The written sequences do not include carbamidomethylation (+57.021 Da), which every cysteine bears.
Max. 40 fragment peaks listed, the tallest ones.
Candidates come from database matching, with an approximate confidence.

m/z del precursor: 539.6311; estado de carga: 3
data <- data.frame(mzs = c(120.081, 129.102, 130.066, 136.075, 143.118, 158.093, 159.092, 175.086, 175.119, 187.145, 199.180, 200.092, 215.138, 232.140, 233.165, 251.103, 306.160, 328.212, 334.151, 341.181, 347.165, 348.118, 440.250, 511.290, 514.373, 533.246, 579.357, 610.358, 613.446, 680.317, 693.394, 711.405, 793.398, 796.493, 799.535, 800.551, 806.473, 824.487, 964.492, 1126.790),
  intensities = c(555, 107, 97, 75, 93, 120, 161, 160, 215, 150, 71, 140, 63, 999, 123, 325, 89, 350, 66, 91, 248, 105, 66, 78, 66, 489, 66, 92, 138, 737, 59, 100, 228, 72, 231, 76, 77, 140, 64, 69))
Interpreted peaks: y(1) +R = 175.119 | y(2) +G = 232.140 | y(3) +D = 347.165 | y(4) +W = 533.246 | y(5) +F = 680.317 | y(6) +L = 793.398 | b(3) +PDK = 341.181 | b(4) +V = 440.250 | b(7) +TIG = 711.405 | b(8) +L = 824.487 | y(1)-NH3 = 158.093 | b(7)-H2O = 693.394 | b(8)-H2O = 806.473 | a(8) = 796.493 | internal-TI-CO = 187.145 | internal-TI = 215.138 | immonium F = 120.081 | immonium W = 159.092
Proposed peptide: PDKVTIGLLFWDGR (prob. 0.99)
Modifications: none; Monoisotopic mass: 1615.8722 Da; Protein match: Inter-alpha-trypsin inhibitor heavy chain H4 (ITIH4, Q14624); Protein positions: 840-853; Neutral mass: 1615.871 Da; Order not shown by the fragments: P1-K3, T5-G7

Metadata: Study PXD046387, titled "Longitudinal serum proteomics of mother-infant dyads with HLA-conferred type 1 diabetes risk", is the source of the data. Organism(s): Homo sapiens. Sample details: material: serum; clinical group: HLA-conferred type 1 diabetes risk; time: time of delivery. Enzyme used for proteolysis: trypsin. Tandem mass spectra were obtained on Q Exactive HF by means of HCD fragmentation.